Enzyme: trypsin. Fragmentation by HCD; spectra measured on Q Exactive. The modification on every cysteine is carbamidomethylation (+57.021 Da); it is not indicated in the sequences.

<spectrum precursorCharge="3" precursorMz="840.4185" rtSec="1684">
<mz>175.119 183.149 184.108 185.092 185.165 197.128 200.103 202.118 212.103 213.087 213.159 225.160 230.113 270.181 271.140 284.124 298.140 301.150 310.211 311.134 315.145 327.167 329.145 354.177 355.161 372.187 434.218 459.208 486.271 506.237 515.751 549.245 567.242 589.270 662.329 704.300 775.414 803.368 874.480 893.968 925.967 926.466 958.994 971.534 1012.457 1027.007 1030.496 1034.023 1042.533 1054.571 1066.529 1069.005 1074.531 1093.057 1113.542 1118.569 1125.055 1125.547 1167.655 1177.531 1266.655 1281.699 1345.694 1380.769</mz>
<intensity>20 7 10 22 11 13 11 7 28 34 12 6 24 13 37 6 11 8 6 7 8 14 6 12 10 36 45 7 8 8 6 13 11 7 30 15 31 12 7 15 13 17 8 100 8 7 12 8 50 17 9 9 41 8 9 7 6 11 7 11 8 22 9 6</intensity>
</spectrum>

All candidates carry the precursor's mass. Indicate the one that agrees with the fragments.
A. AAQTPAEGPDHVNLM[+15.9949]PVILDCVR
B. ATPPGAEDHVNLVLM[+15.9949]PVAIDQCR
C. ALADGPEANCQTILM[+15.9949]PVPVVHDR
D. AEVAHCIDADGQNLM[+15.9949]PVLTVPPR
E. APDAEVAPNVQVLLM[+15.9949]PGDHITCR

AAQTPAEGPDHVNLM[+15.9949]PVILDCVR, labeled A.

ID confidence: 0.99
Marked peaks: {"175.119": "y1", "434.218": "y3", "549.245": "y4", "662.329": "y5", "775.414": "y6", "874.480": "y7", "971.534": "y8", "486.271": "y8^2", "1118.569": "y9", "1345.694": "y11", "925.967": "y16^2", "1074.531": "y19^2", "1125.055": "y20^2", "271.140": "b3", "372.187": "b4", "1054.571": "y9-CH4SO", "1167.655": "y10-CH4SO", "1281.699": "y11-CH4SO", "1380.769": "y12-CH4SO", "893.968": "y16-CH4SO^2", "1042.533": "y19-CH4SO^2", "1093.057": "y20-CH4SO^2", "354.177": "b4-H2O", "355.161": "b4-NH3", "185.092": "int. PD-CO", "185.165": "int. VI-CO", "197.128": "int. PV", "200.103": "int. AQ", "202.118": "int. QT-CO", "212.103": "int. QT-H2O", "213.087": "int. PD", "213.159": "int. VI", "230.113": "int. QT", "284.124": "int. EGP", "298.140": "int. PAE", "301.150": "int. AQT", "310.211": "int. PVI", "327.167": "int. QTP", "567.242": "int. PAEGPD", "926.466": "y16^2+i", "1125.547": "y20^2+i"}